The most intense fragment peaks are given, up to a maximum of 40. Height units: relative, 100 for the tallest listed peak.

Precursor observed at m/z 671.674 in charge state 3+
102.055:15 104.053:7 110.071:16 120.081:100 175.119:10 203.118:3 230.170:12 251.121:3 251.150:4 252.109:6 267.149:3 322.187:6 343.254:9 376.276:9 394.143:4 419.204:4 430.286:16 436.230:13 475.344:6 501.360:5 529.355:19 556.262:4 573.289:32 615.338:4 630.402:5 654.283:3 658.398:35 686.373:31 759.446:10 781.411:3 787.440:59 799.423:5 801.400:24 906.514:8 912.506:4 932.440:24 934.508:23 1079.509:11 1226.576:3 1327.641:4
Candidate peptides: {"(+229.16)-LSVEEFFMDLHNFR": 0.99}
Elemental formula: C90[13C]4H138N21[15N]O25S | Matched intensity: 92% | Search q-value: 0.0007 | Source protein: Protein diaphanous homolog 1 (DIAPH1, O60610) | Species: Homo sapiens | Precursor neutral mass: 2012.000 Da | Residues whose order the peaks leave open: none
Matched peaks: 102.055 is immonium E, 104.053 is immonium M, 110.071 is immonium H, 120.081 is immonium F, 175.119 is y1, 230.170 is tag ion, 251.150 is internal LH, 252.109 is internal HN, 322.187 is y2, 343.254 is b1, 394.143 is internal FMD, 419.204 is y3-NH3, 430.286 is b2, 436.230 is y3, 501.360 is a3, 529.355 is b3, 556.262 is y4-NH3, 573.289 is y4, 630.402 is a4, 658.398 is b4, 686.373 is y5, 759.446 is a5, 787.440 is b5, 801.400 is y6, 906.514 is a6, 932.440 is y7, 934.508 is b6, 1079.509 is y8, 1226.576 is y9, 1327.641 is b9

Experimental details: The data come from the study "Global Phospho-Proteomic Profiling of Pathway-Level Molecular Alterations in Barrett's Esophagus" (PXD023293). The sample was sourced from Homo sapiens. Protein digestion was performed with trypsin. Recorded on Q Exactive HF-X. The software merged each recognised isotope cluster into one peak at charge 1.